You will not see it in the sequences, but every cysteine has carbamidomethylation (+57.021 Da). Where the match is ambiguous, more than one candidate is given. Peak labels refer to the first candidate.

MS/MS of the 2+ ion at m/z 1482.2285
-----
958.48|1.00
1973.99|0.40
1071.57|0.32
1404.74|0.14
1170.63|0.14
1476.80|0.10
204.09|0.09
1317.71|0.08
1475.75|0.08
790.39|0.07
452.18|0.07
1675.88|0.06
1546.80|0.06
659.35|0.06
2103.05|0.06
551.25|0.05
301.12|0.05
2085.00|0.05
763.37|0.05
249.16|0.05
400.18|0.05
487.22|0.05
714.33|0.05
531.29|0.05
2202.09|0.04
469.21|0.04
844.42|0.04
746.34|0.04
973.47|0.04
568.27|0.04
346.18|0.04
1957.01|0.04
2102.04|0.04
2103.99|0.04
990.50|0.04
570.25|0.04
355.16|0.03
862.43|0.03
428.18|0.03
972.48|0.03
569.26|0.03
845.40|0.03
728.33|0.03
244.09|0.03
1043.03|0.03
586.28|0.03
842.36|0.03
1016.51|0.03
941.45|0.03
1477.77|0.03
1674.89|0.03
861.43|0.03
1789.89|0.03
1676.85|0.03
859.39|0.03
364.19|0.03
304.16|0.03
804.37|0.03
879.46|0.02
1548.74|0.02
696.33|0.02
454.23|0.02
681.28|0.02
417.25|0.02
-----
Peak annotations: 304.16 y2; 417.25 y3; 531.29 y4; 659.35 y5; 790.39 y6; 861.43 y7; 958.48 y8; 1071.57 y9; 1170.63 y10; 1317.71 y11; 1404.74 y12; 1546.80 y14; 1674.89 y15; 1789.89 y16; 1973.99 y18; 2102.04 y19; 364.19 b3; 763.37 b7; 862.43 b8; 990.50 b9; 2103.05 b20; 941.45 y8-NH3; 1043.03 y19-NH3²⁺; 346.18 b3-H2O; 746.34 b7-NH3; 844.42 b8-H2O; 845.40 b8-NH3; 972.48 b9-H2O; 973.47 b9-NH3; 2085.00 b20-H2O; 249.16 a2; 244.09 NE internal; 301.12 GNE internal; 400.18 VGNE internal; 428.18 QPSD internal; 454.23 EVQP internal; 570.25 PSDQAA internal
Match: YISVGNEVQPSDQAASFVLPAMQNIER (near certain)
Modified residues: none; Formula: C129H203N35O43S; Calculated mass: 2962.4495 Da; Mass error: -2.4 ppm; Intensity explained: 74%; Backbone bonds with an ion: 18 of 26; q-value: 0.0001; Neutral mass: 2962.442 Da; Stretches of unproven order: Y1-S3, V4-E7, P10-S11, E26-R27

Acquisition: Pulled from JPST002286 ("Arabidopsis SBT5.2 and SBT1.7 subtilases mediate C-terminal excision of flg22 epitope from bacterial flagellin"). Apoplastic fluid or o-chlorophenol-extracted culture medium proteins (or gel pieces) reduced with TCEP, alkylated, Lys-C/trypsin digested, C18 desalted; flagellin digests extracted without trypsin. Nano-LC C18, Q Exactive DDA, HCD top10. Experimental condition: organism: Arabidopsis thaliana; strain: Columbia; material: submerged culture medium; genotype: wild type; medium: B5 liquid medium with 1% sucrose; extract: Lys-C/trypsin digest. Proteins were subjected to digestion with trypsin. Spectra were acquired by HCD fragmentation; the instrument was Q Exactive.